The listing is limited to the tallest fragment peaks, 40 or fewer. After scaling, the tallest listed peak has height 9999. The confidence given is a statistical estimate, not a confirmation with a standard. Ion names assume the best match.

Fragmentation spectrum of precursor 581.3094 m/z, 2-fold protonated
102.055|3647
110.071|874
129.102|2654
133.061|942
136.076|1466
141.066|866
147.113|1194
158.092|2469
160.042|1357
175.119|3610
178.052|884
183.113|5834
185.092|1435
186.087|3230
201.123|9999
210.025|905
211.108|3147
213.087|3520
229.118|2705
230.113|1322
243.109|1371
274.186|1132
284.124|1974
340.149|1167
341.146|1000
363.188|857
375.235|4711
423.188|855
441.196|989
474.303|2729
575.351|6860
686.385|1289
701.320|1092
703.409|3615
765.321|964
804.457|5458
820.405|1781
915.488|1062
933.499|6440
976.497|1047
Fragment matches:
mz,ion
201.123,a2+
575.351,y5+
933.499,y8+
804.457,y7+
375.235,y3+
102.055,a1+
703.409,y6+
175.119,y1+
211.108,b2-H2O+
474.303,y4+
229.118,b2+
158.092,y1-NH3+
230.113,internal-TQ
686.385,y6-NH3+
340.149,b3-H2O+
274.186,y2+
915.488,y8-H2O+
441.196,b4-H2O+
Peptide candidates: {"EVETQTVTVR": "99%"}
Modified residues: none; Molecular formula: C48H84N14O19; Precursor error: +0.5 ppm; Bond coverage: 8 of 9; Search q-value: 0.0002; Measured neutral mass: 1160.604 Da; Order not fixed by the main ion series: E1-V2

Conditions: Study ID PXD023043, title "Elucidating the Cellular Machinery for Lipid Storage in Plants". The sample derives from Nicotiana benthamiana. The sample: material: leaf GFP affinity capture eluate; extract: GFP-Trap pull-down, in-gel trypsin digest. The proteins underwent trypsin digestion. MS used: Q Exactive.